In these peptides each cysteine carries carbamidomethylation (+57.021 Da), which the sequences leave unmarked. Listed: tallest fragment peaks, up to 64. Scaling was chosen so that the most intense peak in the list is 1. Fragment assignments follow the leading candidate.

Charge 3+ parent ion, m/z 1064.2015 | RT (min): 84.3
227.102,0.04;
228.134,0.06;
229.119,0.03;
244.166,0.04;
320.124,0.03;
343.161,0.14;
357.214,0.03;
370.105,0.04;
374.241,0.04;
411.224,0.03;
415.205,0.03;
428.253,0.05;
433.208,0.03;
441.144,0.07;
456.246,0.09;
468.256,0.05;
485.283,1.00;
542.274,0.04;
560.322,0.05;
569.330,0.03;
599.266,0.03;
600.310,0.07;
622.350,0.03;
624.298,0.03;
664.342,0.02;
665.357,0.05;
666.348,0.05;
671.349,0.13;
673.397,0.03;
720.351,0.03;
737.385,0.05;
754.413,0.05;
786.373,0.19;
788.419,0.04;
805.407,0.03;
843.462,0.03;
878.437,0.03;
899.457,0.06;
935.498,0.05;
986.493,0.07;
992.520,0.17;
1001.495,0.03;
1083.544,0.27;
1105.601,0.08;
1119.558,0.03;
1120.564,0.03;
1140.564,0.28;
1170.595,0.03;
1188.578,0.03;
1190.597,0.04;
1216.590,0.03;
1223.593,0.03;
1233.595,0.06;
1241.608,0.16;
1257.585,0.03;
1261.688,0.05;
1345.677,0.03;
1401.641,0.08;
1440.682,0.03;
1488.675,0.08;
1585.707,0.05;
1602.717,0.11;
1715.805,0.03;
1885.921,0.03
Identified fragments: 485.283 = y(4) | 600.310 = y(5) | 671.349 = y(6) | 786.373 = y(7) | 899.457 = y(8) | 986.493 = y(9) | 1083.544 = y(10) | 542.274 = y(10)(2+) | 1140.564 = y(11) | 1241.608 = y(12) | 1401.641 = y(13) | 1488.675 = y(14) | 1602.717 = y(15) | 1715.805 = y(16) | 1885.921 = y(18) | 229.119 = b(2) | 343.161 = b(3) | 456.246 = b(4) | 569.330 = b(5) | 754.413 = b(7) | 468.256 = y(4)-17 | 1223.593 = y(12)-18 | 1585.707 = y(15)-17 | 665.357 = b(6)-18 | 666.348 = b(6)-17 | 737.385 = b(7)-17 | 1001.495 = b(9)-17 | 1188.578 = b(11)-18 | 1345.677 = b(13)-17 | 428.253 = a(4) | 228.134 = internal-NL | 599.266 = internal-PSLDAD
Proposed peptide: LDNLLNAYTSTVGLINSCTGPSLDADPNVR
Posterior probability: 90%
Competing matches: n/a
Mods: only the fixed ones; Elemental formula: C135H220N38O49S; Precursor mass error: +6.7 ppm; Intensity explained: 72%; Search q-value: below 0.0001; Species: Dreissena polymorpha

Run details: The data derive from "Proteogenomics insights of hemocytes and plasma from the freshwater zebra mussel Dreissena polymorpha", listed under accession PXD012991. The sample was prepared from Dreissena polymorpha. The proteins underwent trypsin digestion. Instrument | Q Exactive.